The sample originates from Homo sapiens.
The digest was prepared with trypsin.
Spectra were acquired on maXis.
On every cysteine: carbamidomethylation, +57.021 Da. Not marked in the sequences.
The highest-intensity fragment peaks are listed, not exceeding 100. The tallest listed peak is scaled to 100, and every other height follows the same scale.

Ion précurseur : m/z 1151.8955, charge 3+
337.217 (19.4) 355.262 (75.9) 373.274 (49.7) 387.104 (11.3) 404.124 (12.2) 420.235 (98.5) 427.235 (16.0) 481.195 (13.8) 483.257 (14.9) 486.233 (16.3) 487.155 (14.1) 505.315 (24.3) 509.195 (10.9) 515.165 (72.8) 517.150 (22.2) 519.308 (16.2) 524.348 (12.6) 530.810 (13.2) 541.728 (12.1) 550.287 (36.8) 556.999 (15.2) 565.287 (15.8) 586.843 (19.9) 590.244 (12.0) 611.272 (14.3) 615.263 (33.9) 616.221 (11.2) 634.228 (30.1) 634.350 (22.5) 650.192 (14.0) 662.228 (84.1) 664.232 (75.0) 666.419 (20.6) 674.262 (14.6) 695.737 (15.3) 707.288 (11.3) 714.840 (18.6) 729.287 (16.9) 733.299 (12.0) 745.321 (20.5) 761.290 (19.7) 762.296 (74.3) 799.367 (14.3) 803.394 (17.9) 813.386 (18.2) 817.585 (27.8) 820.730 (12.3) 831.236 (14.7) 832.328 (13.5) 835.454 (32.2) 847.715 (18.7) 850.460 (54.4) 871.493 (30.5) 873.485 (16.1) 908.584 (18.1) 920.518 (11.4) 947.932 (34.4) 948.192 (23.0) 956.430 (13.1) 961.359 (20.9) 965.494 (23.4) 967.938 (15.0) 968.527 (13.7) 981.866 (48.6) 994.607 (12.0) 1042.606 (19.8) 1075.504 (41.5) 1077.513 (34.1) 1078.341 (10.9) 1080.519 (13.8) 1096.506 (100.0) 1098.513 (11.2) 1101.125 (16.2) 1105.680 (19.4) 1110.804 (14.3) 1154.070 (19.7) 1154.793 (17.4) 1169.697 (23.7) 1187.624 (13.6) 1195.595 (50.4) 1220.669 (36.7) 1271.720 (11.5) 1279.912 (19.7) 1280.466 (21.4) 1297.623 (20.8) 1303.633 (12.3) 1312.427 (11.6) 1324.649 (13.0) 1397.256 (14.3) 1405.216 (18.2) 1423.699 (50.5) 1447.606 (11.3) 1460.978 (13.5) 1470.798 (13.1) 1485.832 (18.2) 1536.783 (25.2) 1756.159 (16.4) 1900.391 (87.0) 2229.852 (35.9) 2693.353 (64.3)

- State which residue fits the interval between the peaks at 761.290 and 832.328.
  Gap of 71.038 observed, consistent with residue mass 71.037 for alanine (A).

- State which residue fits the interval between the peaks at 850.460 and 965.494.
  The spacing comes out at 115.034. That corresponds to aspartate (D), residue mass 115.027.

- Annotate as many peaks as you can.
  y3 +CLK at 420.235, y4 +V at 519.308, y7 +PSF at 850.460, y8 +D at 965.494, y9 +M at 1096.506, y10 +V at 1195.595, y11 +E at 1324.649, y12 +V at 1423.699, y13 +L at 1536.783, y19^2+ at 1101.125, y23 at 2693.353, b3 +[-17.0265]-QCD at 387.104, b4 +Q at 515.165, b5 +F at 662.228, b6 +V at 761.290, b7 +A at 832.328, b8 +E at 961.359, a6 at 733.299, int(CDQ) at 404.124

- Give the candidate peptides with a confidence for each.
  #1 [-17.0265]-QCDQFVAEYEPVLIEILVEVMDPSFVCLK 99%